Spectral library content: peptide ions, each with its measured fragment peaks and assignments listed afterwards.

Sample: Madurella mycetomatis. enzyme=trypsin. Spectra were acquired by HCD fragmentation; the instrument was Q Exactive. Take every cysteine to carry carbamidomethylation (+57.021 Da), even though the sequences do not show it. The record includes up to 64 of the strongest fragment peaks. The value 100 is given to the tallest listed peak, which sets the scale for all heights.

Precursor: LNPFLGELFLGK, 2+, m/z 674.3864
147.113 14 y1
153.220 9
157.134 13
161.870 10
175.118 12
183.114 19
204.135 40 y2
211.108 28 b2-NH3
211.144 16
213.087 50
217.133 100
228.134 22 b2
240.136 14
245.129 58
261.159 35
273.161 19
300.155 54 internal LGE
315.422 14
317.218 43 y3
342.130 21
351.325 16
424.219 16
447.225 17 internal FLGE
464.284 21 y4
657.365 18 internal PFLGEL
763.437 34 y7
876.524 33 y8
898.278 20
How sure: 99%